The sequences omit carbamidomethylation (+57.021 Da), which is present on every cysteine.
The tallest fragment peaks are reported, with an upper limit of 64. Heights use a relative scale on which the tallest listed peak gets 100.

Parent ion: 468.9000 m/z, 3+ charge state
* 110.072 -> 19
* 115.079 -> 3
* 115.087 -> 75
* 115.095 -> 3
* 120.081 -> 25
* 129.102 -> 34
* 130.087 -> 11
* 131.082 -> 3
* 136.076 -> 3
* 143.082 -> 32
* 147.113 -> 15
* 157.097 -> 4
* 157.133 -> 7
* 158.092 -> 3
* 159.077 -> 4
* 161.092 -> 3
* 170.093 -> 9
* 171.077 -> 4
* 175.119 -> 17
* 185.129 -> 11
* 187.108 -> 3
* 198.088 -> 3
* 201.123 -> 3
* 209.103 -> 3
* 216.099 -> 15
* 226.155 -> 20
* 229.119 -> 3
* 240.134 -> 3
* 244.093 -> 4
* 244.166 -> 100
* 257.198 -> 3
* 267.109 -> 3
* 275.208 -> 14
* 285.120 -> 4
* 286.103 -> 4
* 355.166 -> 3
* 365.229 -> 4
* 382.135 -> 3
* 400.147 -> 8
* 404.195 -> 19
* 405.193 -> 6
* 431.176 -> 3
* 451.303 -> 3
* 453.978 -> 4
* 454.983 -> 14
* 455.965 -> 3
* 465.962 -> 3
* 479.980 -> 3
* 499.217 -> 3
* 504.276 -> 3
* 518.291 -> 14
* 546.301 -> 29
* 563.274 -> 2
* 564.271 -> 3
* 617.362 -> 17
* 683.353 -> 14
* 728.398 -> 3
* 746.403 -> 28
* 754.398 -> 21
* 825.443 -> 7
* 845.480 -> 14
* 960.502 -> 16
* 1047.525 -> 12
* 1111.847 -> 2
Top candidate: (carb)-VGGTSDVEVNEKK - good
Monoisotopic mass: 1403.6892 Da | Share of listed intensity explained: 42% | From protein: 60 kDa heat shock protein, mitochondrial (HSPD1, P10809) | Location: 406-418 | Observed mass: 1403.678 Da
Interpreted peaks:
* 110.072 -> 19 ?
* 115.079 -> 3 ?
* 115.087 -> 75 a1
* 115.095 -> 3 ?
* 120.081 -> 25 ?
* 129.102 -> 34 y1-H2O
* 130.087 -> 11 y1-NH3
* 131.082 -> 3 ?
* 136.076 -> 3 ?
* 143.082 -> 32 b1
* 147.113 -> 15 y1
* 157.097 -> 4 ?
* 157.133 -> 7 ?
* 158.092 -> 3 ?
* 159.077 -> 4 ?
* 161.092 -> 3 ?
* 170.093 -> 9 ?
* 171.077 -> 4 ?
* 175.119 -> 17 ?
* 185.129 -> 11 ?
* 187.108 -> 3 ?
* 198.088 -> 3 internal GGT-H2O
* 201.123 -> 3 ?
* 209.103 -> 3 ?
* 216.099 -> 15 internal GGT
* 226.155 -> 20 ?
* 229.119 -> 3 ?
* 240.134 -> 3 ?
* 244.093 -> 4 ?
* 244.166 -> 100 ?
* 257.198 -> 3 y2-H2O
* 267.109 -> 3 ?
* 275.208 -> 14 y2
* 285.120 -> 4 ?
* 286.103 -> 4 ?
* 355.166 -> 3 ?
* 365.229 -> 4 ?
* 382.135 -> 3 ?
* 400.147 -> 8 ?
* 404.195 -> 19 ?
* 405.193 -> 6 ?
* 431.176 -> 3 internal SDVE
* 451.303 -> 3 ?
* 453.978 -> 4 ?
* 454.983 -> 14 ?
* 455.965 -> 3 ?
* 465.962 -> 3 ?
* 479.980 -> 3 ?
* 499.217 -> 3 ?
* 504.276 -> 3 ?
* 518.291 -> 14 y4
* 546.301 -> 29 ?
* 563.274 -> 2 ?
* 564.271 -> 3 ?
* 617.362 -> 17 y5
* 683.353 -> 14 ?
* 728.398 -> 3 y6-H2O
* 746.403 -> 28 y6
* 754.398 -> 21 ?
* 825.443 -> 7 ?
* 845.480 -> 14 y7
* 960.502 -> 16 y8
* 1047.525 -> 12 y9
* 1111.847 -> 2 ?

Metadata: The sample derives from Homo sapiens. Conditions of this sample: strain: HEK293T; material: cells; method: Q Exactive, data-dependent MS/MS. Proteins were proteolysed with trypsin. Precursors were fragmented using HCD.